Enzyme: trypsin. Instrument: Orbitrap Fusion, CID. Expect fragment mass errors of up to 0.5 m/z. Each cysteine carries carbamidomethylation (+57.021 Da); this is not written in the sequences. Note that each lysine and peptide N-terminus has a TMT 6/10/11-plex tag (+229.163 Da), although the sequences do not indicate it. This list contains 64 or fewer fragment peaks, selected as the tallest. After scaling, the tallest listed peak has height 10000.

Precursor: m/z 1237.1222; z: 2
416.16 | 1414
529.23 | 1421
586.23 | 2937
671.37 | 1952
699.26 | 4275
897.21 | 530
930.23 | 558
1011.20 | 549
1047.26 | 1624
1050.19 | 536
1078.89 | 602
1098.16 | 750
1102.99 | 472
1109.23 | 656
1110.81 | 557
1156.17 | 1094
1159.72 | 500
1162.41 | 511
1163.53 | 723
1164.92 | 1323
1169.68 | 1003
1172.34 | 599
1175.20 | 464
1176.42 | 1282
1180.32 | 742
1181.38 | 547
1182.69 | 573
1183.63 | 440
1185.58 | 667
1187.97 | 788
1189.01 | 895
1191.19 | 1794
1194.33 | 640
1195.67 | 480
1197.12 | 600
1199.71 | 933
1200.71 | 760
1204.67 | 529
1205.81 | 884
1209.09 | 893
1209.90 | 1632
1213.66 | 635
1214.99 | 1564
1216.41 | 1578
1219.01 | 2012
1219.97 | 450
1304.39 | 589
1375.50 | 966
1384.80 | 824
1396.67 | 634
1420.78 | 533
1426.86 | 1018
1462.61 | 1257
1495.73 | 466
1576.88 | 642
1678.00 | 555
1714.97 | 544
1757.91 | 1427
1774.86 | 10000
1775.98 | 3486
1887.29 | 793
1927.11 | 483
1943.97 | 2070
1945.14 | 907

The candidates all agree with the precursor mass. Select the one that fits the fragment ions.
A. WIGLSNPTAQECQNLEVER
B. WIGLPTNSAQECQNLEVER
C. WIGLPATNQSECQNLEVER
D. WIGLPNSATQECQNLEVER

B; WIGLPTNSAQECQNLEVER. Count the b and y ions that match: 14 for A, 19 for B, 11 for C and 13 for D.

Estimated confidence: confident
Fragment ions: b1 = 416.16, b2 = 529.23, b3 = 586.23, a4 = 671.37, b4 = 699.26, y8 = 1047.26, b9 = 1169.68, y9 = 1176.42, y10 = 1304.39, y11 = 1375.50, b11 = 1426.86, y12 = 1462.61, b13 = 1714.97, y15 = 1774.86, y15+i = 1775.98